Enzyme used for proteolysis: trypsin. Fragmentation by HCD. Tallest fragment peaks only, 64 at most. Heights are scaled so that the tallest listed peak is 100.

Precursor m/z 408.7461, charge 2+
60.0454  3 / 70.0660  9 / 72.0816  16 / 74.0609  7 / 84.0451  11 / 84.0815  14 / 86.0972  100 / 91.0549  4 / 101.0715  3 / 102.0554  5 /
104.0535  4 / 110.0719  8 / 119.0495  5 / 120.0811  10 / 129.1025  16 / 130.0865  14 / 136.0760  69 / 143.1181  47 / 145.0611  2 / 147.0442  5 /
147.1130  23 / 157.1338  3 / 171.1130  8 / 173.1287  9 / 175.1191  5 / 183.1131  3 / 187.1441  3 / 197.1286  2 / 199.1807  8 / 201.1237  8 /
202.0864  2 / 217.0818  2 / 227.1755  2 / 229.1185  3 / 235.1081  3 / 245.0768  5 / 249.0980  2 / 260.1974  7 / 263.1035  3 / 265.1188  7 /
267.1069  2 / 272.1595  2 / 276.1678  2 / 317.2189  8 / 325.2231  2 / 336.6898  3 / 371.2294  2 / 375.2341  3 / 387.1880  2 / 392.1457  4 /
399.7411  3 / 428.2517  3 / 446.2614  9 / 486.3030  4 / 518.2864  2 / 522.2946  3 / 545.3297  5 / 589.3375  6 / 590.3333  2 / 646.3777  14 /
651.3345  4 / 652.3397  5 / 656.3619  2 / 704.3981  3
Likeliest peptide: GLTVEGLK
Confidence in the match: firm
Could also be: none found
Modified residues: none; Calculated monoisotopic mass: 815.4753 Da; Precursor mass error: +2.9 ppm; Backbone bonds with an ion: 6 of 7; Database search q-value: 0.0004
Ions assigned:
72.08 imm. V
74.06 imm. T
84.05 imm. E-H2O
84.08 imm. K-NH3
86.10 imm. L/I
102.06 imm. E
129.10 y1-H2O
130.09 y1-NH3
143.12 a2
147.11 y1
171.11 b2
173.13 int TV-CO
183.11 int TV-H2O
201.12 int TV
229.12 int VE
260.20 y2
272.16 b3
317.22 y3
371.23 b4
387.19 int TVEG
399.74 prec-H2O²⁺
428.25 y4-H2O
446.26 y4
545.33 y5
646.38 y6